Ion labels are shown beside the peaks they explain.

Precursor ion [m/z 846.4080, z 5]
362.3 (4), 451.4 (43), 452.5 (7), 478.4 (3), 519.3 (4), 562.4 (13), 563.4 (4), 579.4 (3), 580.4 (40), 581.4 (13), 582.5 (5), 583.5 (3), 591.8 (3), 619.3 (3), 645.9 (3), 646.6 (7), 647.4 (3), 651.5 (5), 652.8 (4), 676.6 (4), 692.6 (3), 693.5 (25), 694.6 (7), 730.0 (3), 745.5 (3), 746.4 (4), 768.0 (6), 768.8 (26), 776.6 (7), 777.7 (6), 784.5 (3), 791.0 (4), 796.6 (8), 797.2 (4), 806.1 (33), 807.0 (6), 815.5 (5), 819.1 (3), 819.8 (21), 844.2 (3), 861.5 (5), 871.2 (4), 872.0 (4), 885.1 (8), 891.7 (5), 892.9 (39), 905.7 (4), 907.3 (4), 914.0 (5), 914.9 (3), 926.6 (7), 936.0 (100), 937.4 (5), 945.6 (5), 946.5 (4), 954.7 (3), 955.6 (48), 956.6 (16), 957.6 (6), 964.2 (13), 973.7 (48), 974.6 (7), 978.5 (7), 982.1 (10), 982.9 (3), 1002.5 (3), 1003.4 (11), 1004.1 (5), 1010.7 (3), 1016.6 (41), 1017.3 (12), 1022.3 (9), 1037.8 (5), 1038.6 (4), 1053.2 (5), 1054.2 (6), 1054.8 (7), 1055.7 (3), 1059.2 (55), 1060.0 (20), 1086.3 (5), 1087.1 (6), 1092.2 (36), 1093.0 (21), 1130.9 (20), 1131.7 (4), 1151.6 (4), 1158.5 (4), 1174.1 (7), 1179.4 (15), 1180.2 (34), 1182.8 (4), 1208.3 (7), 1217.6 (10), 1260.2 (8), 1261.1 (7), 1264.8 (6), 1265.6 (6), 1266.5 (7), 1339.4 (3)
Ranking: unassigned

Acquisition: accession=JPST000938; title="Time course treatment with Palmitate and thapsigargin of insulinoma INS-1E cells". The sample under study is from Rattus rattus. enzyme=trypsin. Data were collected with CID fragmentation on LTQ Orbitrap Velos. Expect fragment mass errors of up to 0.5 m/z.